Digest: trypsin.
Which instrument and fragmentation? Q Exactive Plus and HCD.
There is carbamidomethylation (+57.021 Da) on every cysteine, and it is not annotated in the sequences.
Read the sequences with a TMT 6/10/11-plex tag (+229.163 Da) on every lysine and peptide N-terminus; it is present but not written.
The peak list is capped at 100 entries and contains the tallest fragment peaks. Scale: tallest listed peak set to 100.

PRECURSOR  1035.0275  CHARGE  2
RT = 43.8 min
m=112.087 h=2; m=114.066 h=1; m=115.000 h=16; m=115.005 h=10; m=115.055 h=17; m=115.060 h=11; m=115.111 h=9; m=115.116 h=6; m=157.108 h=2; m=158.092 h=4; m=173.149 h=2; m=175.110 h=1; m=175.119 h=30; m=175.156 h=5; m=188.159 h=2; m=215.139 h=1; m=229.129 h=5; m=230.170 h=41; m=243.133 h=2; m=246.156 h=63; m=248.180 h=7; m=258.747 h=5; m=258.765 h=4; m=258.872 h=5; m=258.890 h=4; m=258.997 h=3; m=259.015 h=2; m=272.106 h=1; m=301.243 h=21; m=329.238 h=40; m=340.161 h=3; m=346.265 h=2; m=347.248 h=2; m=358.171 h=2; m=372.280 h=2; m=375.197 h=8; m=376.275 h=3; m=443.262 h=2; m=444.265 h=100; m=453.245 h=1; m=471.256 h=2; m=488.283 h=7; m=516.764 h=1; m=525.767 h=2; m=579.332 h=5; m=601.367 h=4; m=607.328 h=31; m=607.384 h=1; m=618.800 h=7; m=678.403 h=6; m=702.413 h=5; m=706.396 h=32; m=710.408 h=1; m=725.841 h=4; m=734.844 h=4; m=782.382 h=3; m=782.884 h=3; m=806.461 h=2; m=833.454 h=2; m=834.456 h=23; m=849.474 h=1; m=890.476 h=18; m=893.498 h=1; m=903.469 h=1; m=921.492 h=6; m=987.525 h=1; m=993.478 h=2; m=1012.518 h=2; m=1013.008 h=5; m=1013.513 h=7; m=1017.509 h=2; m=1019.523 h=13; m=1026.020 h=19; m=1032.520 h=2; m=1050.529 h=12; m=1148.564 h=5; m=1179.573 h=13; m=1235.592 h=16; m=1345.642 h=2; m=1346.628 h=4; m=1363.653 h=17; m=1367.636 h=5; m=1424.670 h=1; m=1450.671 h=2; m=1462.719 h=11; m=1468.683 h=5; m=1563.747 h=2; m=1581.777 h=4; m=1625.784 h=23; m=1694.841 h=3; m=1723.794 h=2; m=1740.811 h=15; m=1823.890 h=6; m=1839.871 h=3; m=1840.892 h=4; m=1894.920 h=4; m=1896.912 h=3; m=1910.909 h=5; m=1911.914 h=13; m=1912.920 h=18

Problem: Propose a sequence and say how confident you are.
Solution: VDYVQSEEGMTLLEAR - 99%

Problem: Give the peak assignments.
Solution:
m/z 112.09: imm R-NH3
m/z 157.11: y1-H2O
m/z 158.09: y1-NH3
m/z 175.12: y1
m/z 215.14: int(TL)
m/z 229.13: y2-NH3
m/z 230.17: cleaved tag
m/z 243.13: int(LE)
m/z 246.16: y2
m/z 301.24: a1
m/z 329.24: b1
m/z 358.17: y3-NH3
m/z 375.20: y3
m/z 444.27: b2
m/z 471.26: y4-NH3
m/z 488.28: y4
m/z 579.33: a3
m/z 601.37: y5
m/z 607.33: b3
m/z 678.40: a4
m/z 702.41: y6
m/z 706.40: b4
m/z 806.46: a5
m/z 833.45: y7
m/z 834.46: b5
m/z 890.48: y8
m/z 893.50: a6
m/z 903.47: b6-H2O
m/z 921.49: b6
m/z 1019.52: y9
m/z 1026.02: prec-H2O(2+)
m/z 1032.52: b7-H2O
m/z 1050.53: b7
m/z 1148.56: y10
m/z 1179.57: b8
m/z 1235.59: y11
m/z 1345.64: y12-H2O
m/z 1346.63: y12-NH3
m/z 1363.65: y12
m/z 1367.64: b10
m/z 1450.67: b11-H2O
m/z 1462.72: y13
m/z 1468.68: b11
m/z 1563.75: b12-H2O
m/z 1581.78: b12
m/z 1625.78: y14
m/z 1694.84: b13
m/z 1723.79: y15-NH3
m/z 1740.81: y15
m/z 1823.89: b14
m/z 1894.92: b15

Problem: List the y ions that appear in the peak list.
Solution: y1, y2, y3, y4, y5, y6, y7, y8, y9, y10, y11, y12, y13, y14 and y15.

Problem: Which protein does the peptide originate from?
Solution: Molybdate ABC transporter substrate-binding protein (modA, A0A6P1ZHP4), residues 234 to 249.

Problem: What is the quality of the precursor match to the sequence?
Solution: Error +2.7 ppm vs. calculated m/z 1035.0248.